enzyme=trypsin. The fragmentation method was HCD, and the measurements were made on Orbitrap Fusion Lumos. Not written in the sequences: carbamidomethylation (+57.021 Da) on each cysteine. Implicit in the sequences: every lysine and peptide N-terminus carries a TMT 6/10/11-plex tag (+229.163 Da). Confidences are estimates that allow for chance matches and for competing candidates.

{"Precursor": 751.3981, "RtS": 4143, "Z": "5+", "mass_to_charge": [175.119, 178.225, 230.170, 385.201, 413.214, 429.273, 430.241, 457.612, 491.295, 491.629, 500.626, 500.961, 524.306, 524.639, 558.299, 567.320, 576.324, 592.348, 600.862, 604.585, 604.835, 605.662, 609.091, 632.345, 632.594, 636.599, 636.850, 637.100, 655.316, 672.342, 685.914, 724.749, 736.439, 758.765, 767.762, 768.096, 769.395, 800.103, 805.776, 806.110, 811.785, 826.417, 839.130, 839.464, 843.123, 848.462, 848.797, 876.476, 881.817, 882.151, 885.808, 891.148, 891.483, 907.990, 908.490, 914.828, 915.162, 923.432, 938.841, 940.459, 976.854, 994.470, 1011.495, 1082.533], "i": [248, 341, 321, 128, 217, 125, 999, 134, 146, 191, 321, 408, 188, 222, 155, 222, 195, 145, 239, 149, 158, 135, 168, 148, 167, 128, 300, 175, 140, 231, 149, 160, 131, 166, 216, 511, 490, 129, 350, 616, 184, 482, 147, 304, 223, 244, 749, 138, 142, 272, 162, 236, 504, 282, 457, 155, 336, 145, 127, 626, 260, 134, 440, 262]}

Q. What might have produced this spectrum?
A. GPARPRPAPAIGEAEDKENQQAANGPNQPSAR (almost certain)

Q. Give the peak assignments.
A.
y1 175.119
tag ion 230.170
y7++ 385.201
y4-NH3 413.214
y4 430.241
b12+++ 457.612
b13+++ 500.626
b13+++ iso1 500.961
b14+++ 524.306
b14+++ iso1 524.639
y5 558.299
b15+++ 567.320
b10-NH3++ 592.348
b10++ 600.862
b16+++ 605.662
y6-NH3 655.316
y6 672.342
b12++ 685.914
b17+++ 724.749
b18+++ 767.762
b18+++ iso1 768.096
y7 769.395
b19+++ 805.776
b19+++ iso1 806.110
y8 826.417
b20+++ 848.462
b21+++ 891.148
b21+++ iso1 891.483
b16++ 907.990
b16++ iso1 908.490
b22+++ 914.828
b22+++ iso1 915.162
y9-NH3 923.432
y9 940.459
y10-NH3 994.470
y10 1011.495
y11 1082.533

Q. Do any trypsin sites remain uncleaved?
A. 1 skipped, after K17.

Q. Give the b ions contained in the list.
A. b10, b12, b13, b14, b15, b16, b17, b18, b19, b20, b21 and b22.